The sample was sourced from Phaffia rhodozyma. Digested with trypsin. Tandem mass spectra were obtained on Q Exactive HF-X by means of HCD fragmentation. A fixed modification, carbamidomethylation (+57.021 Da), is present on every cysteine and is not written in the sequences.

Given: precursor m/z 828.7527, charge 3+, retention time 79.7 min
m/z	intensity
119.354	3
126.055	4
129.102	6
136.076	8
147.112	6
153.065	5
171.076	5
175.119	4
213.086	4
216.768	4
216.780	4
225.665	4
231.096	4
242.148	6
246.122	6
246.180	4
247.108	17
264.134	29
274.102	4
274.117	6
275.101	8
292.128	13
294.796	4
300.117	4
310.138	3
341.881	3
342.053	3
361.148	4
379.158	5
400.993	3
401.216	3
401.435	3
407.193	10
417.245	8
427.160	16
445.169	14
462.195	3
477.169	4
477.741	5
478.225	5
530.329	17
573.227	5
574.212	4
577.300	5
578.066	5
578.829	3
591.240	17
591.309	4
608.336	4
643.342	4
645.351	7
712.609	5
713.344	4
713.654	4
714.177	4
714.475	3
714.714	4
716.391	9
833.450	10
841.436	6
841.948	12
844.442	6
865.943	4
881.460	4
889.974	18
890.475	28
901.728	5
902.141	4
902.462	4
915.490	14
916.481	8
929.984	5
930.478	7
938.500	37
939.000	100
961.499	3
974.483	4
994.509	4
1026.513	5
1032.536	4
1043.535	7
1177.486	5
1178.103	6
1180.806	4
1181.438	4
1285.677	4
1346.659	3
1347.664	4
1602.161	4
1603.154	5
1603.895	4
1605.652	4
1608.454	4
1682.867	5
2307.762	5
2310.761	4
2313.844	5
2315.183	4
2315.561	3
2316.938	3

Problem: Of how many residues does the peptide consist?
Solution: Its length is 22 residues.

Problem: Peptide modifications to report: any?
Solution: Affirmative: a diglycine remnant of ubiquitin on K12.

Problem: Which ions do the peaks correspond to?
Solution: y(1) = 147.11; y(2) = 246.18; y(4) = 417.25; y(5) = 530.33; y(6) = 645.35; y(7) = 716.39; y(8) = 844.44; y(9) = 915.49; y(10) = 1043.54; y(11) = 1285.68; y(11)^2+ = 643.34; y(15)^2+ = 841.44; y(16)^2+ = 889.97; y(17)^2+ = 938.50; b(2) = 292.13; b(3) = 379.16; y(1)-H2O = 129.10; y(10)-NH3 = 1026.51; y(16)-NH3^2+ = 881.46; y(17)-NH3^2+ = 929.98; y(18)-NH3^2+ = 994.51; b(2)-H2O = 274.12; b(2)-NH3 = 275.10; b(3)-H2O = 361.15; b(4)-H2O = 462.20; b(5)-H2O = 591.24; a(2) = 264.13; internal PPD = 310.14; internal PPPD = 407.19; internal PPPDA = 478.23; internal PPPDAL = 591.31; imm(Y) = 136.08; y(16)^2+ M+1 = 890.48; y(17)-NH3^2+ M+1 = 930.48

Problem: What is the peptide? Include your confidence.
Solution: QYSTEPPPDALK[GG]QAQADLGNVK
Probability: 99%

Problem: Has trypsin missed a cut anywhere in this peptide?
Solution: No.

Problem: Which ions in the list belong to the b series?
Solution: b2 and b3.

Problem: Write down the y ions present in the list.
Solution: y1, y2, y4, y5, y6, y7, y8, y9, y10, y11, y15, y16 and y17.